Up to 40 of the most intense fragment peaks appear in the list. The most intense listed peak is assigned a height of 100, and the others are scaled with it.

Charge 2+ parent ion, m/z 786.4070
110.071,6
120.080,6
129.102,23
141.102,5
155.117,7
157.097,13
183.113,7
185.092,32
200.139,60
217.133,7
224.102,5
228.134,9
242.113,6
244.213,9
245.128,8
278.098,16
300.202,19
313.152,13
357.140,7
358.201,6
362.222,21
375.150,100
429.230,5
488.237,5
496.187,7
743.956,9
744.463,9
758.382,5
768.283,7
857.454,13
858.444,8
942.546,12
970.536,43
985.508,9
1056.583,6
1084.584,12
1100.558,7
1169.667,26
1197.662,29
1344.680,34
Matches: {"NIPFIERDVIPSGD": "99%"}
Theoretical neutral mass: 1570.7991 Da
Mass error: +0.2 ppm
Share of listed intensity explained: 64%
Precursor neutral mass: 1570.799 Da
Peak identities:
110.071,6 [none]
120.080,6 [immonium F]
129.102,23 [none]
141.102,5 [none]
155.117,7 [none]
157.097,13 [PS-CO internal]
183.113,7 [none]
185.092,32 [PS internal]
200.139,60 [a2]
217.133,7 [PF-CO internal]
224.102,5 [PSG-H2O internal]
228.134,9 [b2]
242.113,6 [PSG internal]
244.213,9 [none]
245.128,8 [PF internal]
278.098,16 [y3]
300.202,19 [none]
313.152,13 [none]
357.140,7 [y4-H2O]
358.201,6 [none]
362.222,21 [none]
375.150,100 [y4]
429.230,5 [none]
488.237,5 [y5]
496.187,7 [none]
743.956,9 [none]
744.463,9 [none]
758.382,5 [PFIERD internal]
768.283,7 [none]
857.454,13 [none]
858.444,8 [none]
942.546,12 [none]
970.536,43 [none]
985.508,9 [b8]
1056.583,6 [a9]
1084.584,12 [b9]
1100.558,7 [y10]
1169.667,26 [a10]
1197.662,29 [b10]
1344.680,34 [y12]

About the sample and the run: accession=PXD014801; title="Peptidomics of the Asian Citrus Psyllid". The sample was prepared from Diaphorina citri. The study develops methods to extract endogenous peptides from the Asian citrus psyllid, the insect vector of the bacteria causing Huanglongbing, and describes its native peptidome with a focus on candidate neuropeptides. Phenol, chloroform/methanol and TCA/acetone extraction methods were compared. The samples were not digested with a protease. Data acquired on Orbitrap Fusion Lumos.